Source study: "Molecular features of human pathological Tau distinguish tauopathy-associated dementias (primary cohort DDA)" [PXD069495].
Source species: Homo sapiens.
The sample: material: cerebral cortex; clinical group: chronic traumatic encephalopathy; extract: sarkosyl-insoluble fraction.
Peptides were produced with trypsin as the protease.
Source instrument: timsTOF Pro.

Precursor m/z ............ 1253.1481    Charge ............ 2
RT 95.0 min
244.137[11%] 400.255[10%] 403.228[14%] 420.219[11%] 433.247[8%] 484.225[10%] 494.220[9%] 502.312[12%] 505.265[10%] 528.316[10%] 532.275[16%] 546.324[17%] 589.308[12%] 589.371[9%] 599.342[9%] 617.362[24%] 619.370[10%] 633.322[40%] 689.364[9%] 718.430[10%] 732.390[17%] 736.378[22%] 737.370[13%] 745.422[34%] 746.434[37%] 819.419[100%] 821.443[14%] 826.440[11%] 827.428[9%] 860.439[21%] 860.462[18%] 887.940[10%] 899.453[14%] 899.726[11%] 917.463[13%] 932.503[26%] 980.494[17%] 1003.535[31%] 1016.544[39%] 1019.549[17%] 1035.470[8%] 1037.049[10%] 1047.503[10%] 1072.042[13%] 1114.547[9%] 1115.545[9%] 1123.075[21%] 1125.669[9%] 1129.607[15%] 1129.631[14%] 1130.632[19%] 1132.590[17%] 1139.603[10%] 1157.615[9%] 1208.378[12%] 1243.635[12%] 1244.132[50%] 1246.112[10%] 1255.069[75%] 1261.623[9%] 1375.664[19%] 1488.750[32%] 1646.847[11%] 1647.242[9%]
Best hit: FLTALAQDGVINEEALSVTELDR with an M+1 precursor (high)
Elemental formula: C109H178N28O39
Calculated monoisotopic mass: 2503.2806 Da
Cleavages seen: 18 of 22
From protein: Programmed cell death 6-interacting protein (PDCD6IP, Q8WUM4)
Taxon: Homo sapiens
Neutral mass: 2504.282 Da (M+1 peak)
Residues the ladder does not order: F1-T3, L21-R23
Annotation:
* 403.228 = y3
* 532.275 = y4
* 633.322 = y5
* 732.390 = y6
* 819.419 = y7
* 932.503 = y8
* 1003.535 = y9
* 1132.590 = y10
* 1261.623 = y11
* 1375.664 = y12
* 1488.750 = y13
* 1072.042 = y20++
* 433.247 = b4
* 546.324 = b5
* 617.362 = b6
* 745.422 = b7
* 860.462 = b8
* 917.463 = b9
* 1016.544 = b10
* 1129.631 = b11
* 1115.545 = y10-NH3
* 736.378 = y13-NH3++
* 528.316 = b5-H2O
* 899.453 = b9-H2O
* 589.371 = a6
* 1243.635 = precursor-H2O++
* 1244.132 = precursor-NH3++
* 1130.632 = b11 iso1